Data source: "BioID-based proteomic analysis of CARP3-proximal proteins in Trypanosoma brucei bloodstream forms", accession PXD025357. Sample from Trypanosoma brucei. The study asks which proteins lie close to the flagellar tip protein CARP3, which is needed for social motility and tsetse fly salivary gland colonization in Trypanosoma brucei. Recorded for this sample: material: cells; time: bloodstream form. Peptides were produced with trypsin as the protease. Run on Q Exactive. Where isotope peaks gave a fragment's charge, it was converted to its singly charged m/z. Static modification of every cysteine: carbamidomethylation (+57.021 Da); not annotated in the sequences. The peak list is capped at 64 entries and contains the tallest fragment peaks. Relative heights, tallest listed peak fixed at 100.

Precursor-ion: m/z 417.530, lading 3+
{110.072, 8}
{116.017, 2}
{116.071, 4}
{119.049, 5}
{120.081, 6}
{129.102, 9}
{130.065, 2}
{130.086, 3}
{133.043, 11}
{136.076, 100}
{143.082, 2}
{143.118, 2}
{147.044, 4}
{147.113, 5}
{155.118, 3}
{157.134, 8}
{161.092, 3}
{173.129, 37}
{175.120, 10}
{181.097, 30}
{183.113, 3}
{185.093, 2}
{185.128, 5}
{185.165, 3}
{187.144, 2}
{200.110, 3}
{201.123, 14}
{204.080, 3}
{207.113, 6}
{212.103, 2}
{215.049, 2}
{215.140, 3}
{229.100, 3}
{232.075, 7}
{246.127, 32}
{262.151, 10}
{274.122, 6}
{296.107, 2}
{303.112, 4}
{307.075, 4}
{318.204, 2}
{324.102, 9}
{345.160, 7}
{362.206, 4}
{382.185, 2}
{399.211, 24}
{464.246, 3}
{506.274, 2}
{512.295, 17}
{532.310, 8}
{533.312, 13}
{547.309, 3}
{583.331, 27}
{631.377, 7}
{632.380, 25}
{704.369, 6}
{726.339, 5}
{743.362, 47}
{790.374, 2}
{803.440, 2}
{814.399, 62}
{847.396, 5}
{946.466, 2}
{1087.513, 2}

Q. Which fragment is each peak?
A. 110.072 is immonium H | 133.043 is immonium C(cam) | 136.076 is immonium Y | 157.134 is IA-CO internal | 175.120 is y1 | 185.128 is IA internal | 200.110 is y3²⁺ | 204.080 is AC-CO internal | 232.075 is AC internal | 246.127 is CI-CO internal | 262.151 is y2 | 274.122 is CI internal | 296.107 is a2 | 303.112 is ACA internal | 324.102 is b2 | 345.160 is CIA internal | 382.185 is y3-NH3 | 399.211 is y3 | 464.246 is y8²⁺ | 512.295 is y4 | 583.331 is y5 | 726.339 is y6-NH3 | 743.362 is y6 | 814.399 is y7 | 1087.513 is y9

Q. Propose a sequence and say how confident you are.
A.
1. YCIACAIHSR [high]

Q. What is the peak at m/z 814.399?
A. The peak at m/z 814.399 belongs to y7, i.e. the last 7 residues (ACAIHSR), charge 1+.

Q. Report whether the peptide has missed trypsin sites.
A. No, none.